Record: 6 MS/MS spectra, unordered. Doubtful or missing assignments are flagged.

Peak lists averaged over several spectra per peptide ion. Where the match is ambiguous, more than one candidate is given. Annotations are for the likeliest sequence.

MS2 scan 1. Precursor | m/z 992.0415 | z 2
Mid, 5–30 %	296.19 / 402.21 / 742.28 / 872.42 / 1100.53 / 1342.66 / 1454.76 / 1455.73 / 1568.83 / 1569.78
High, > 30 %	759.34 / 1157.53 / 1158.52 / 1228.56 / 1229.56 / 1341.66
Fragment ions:
m/z 742.28: y7-NH3
m/z 759.34: y7
m/z 872.42: y8
m/z 1100.53: y10
m/z 1157.53: y11
m/z 1158.52: y11 isotope
m/z 1228.56: y12
m/z 1229.56: y12 isotope
m/z 1341.66: y13
m/z 1342.66: y13 isotope
m/z 1454.76: y14
m/z 1455.73: y14 isotope
m/z 1568.83: y15
m/z 1569.78: y15 isotope
Peptide call: STLLNLLAGDLIPTEGEAR
Est. probability: 90%
Mods: none; Calculated mass: 1982.0684 Da; Bond coverage: 8 of 18

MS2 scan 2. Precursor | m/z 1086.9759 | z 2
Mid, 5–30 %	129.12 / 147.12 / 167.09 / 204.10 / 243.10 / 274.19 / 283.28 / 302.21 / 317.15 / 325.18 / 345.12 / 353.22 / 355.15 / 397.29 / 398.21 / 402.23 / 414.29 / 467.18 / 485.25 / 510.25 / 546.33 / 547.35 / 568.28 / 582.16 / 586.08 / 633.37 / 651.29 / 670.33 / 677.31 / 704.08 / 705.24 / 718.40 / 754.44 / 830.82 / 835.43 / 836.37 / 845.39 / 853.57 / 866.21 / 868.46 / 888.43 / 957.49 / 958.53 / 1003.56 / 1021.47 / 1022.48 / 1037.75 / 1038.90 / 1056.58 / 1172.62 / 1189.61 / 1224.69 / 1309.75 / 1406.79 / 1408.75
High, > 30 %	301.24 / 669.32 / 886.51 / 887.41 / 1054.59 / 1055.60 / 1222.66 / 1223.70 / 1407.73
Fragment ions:
m/z 129.12: y1-H2O
m/z 147.12: y1
m/z 204.10: y2
m/z 274.19: b3
m/z 283.28: y3-H2O
m/z 301.24: y3
m/z 317.15: a4
m/z 345.12: b4
m/z 398.21: b5-H2O
m/z 402.23: y4
m/z 485.25: b6-H3PO4
m/z 546.33: y6
m/z 547.35: y6 isotope
m/z 582.16: b7-H3PO4
m/z 669.32: b8-H3PO4
m/z 670.33: b8-H3PO4 isotope
m/z 704.08: y16++
m/z 718.40: y8
m/z 866.21: y20-H3PO4++
m/z 868.46: y10-H2O
m/z 886.51: y10
m/z 887.41: y10 isotope
m/z 957.49: y11
m/z 1021.47: b12-H3PO4
m/z 1022.48: b12-H3PO4 isotope
m/z 1054.59: y12
m/z 1055.60: y12 isotope
m/z 1189.61: b14-H3PO4
m/z 1222.66: y14
m/z 1223.70: y14 isotope
m/z 1309.75: y15
m/z 1406.79: y16
Peptide call: TDGAAS[+79.9663]PSPSPAPAPAGDGSTPGK
Est. probability: 80%
Other candidates: TDGAASPS[+79.9663]PSPAPAPAGDGSTPGK (20%)
The site of the modification is ambiguous.

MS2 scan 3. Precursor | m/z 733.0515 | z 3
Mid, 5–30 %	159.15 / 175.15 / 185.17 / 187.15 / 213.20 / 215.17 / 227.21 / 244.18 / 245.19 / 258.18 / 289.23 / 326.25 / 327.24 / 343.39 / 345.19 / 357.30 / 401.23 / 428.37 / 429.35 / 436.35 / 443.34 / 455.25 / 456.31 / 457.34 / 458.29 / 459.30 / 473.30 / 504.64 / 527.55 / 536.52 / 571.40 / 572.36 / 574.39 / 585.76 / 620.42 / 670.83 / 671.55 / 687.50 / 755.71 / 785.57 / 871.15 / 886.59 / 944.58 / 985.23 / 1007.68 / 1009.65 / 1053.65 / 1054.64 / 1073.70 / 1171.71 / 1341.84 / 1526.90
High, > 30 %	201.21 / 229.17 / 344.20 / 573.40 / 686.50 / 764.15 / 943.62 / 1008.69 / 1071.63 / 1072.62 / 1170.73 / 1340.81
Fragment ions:
m/z 159.15: Imm-W
m/z 175.15: y1
m/z 201.21: a2
m/z 229.17: b2
m/z 289.23: y2
m/z 326.25: b3-H2O
m/z 344.20: b3
m/z 436.35: y3
m/z 457.34: b4
m/z 527.55: y9-H2O++
m/z 536.52: y9++
m/z 572.36: b5
m/z 573.40: y4
m/z 574.39: y4 isotope
m/z 585.76: y10++
m/z 670.83: y12++
m/z 686.50: y5
m/z 687.50: y5 isotope
m/z 764.15: y13++
m/z 785.57: y6
m/z 871.15: y15++
m/z 886.59: y7
m/z 943.62: y8
m/z 944.58: y8 isotope
m/z 985.23: y17++
m/z 1053.65: y9-H2O
m/z 1054.64: y9-NH3
m/z 1071.63: y9
m/z 1072.62: y9 isotope
m/z 1170.73: y10
m/z 1171.71: y10 isotope
m/z 1340.81: y12
m/z 1341.84: y12 isotope
m/z 1526.90: y13
Peptide call: VEDIDVWGLVQGTVIHFNR
Est. probability: 99%
Mods: none; Calculated mass: 2196.1328 Da; Bond coverage: 16 of 18

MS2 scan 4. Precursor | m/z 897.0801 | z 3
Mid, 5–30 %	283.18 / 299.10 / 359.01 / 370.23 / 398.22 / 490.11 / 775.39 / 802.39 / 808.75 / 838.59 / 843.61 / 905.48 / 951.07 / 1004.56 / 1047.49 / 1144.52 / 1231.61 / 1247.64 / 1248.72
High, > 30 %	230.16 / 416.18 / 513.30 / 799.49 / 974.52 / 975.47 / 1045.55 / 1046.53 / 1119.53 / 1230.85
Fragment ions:
m/z 230.16: b2
m/z 283.18: b3-H2O
m/z 398.22: b4-H2O
m/z 416.18: b4
m/z 513.30: y5-H2O
m/z 843.61: y17++
m/z 905.48: b9
m/z 974.52: y10
m/z 975.47: y10 isotope
m/z 1004.56: b10
m/z 1045.55: y11
m/z 1046.53: y11 isotope
m/z 1119.53: b11
m/z 1144.52: y12
m/z 1230.85: y25++
m/z 1247.64: b12
m/z 1248.72: b12 isotope
Peptide call: TKADGDAMDVDKPSNVAGGEAEPGTEK
Est. probability: 90%
Mods: none; Calculated mass: 2688.2185 Da; Bond coverage: 9 of 26

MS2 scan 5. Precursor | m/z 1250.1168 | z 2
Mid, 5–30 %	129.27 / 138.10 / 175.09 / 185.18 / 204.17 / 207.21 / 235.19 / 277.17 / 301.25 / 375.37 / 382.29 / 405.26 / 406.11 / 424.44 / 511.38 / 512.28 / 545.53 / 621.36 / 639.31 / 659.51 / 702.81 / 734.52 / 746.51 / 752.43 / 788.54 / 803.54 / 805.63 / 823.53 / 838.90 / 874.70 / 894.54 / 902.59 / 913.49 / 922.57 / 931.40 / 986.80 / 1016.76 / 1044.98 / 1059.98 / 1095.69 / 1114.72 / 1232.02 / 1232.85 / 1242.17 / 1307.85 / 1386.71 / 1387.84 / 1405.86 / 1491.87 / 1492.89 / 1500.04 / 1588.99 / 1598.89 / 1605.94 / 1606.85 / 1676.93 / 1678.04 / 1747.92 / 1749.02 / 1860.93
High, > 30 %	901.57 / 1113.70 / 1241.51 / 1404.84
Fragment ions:
m/z 175.09: y1
m/z 207.21: a2
m/z 235.19: b2
m/z 375.37: y3
m/z 382.29: b3
m/z 511.38: b4
m/z 545.53: y5
m/z 621.36: b5-H2O
m/z 639.31: b5
m/z 659.51: y6
m/z 734.52: b6-H2O
m/z 746.51: y14++
m/z 752.43: b6
m/z 788.54: y7
m/z 803.54: y15++
m/z 805.63: b7-H2O
m/z 823.53: b7
m/z 838.90: y16++
m/z 874.70: y17++
m/z 894.54: b8
m/z 901.57: y8
m/z 902.59: y8 isotope
m/z 931.40: y18++
m/z 1016.76: y9
m/z 1059.98: y20++
m/z 1113.70: y10
m/z 1114.72: y10 isotope
m/z 1241.51: prec-H2O++
m/z 1307.85: y12
m/z 1386.71: b13
m/z 1404.84: y13
m/z 1405.86: y13 isotope
m/z 1491.87: y14
m/z 1492.89: y14 isotope
m/z 1598.89: b15
m/z 1605.94: y15
m/z 1606.85: y15 isotope
m/z 1676.93: y16
m/z 1678.04: y16 isotope
m/z 1747.92: y17
m/z 1749.02: y17 isotope
m/z 1860.93: y18
Peptide call: SFFEQLAANSPGHPDLENGISLR
Est. probability: 99%
Mods: none; Calculated mass: 2498.2190 Da; Bond coverage: 18 of 22

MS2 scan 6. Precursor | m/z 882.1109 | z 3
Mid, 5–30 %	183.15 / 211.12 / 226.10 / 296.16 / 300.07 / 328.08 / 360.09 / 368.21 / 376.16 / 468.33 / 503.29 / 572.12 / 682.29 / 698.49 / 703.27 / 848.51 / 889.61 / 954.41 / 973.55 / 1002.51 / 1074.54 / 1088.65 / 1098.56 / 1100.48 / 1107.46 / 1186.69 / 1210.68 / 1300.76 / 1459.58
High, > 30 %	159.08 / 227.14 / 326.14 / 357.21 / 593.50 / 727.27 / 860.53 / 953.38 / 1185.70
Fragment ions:
m/z 159.08: Imm-W
m/z 357.21: y3
m/z 468.33: y4-NH3
m/z 593.50: y10++
m/z 727.27: b6
m/z 848.51: y21+++
m/z 860.53: y7
m/z 953.38: b8
m/z 954.41: b8 isotope
m/z 973.55: y8
m/z 1088.65: y9
m/z 1100.48: b9
m/z 1185.70: y10
m/z 1186.69: y10 isotope
m/z 1300.76: y11
m/z 1459.58: b12
Peptide call: TPWIDNPEFEDDPDLYVLKPLK
Est. probability: 90%
Mods: none; Calculated mass: 2643.3108 Da; Bond coverage: 10 of 21

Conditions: Taxon: Zea mays. Ion dissociation was performed by HCD. Low-resolution MS/MS; allow 0.5 m/z on fragment masses.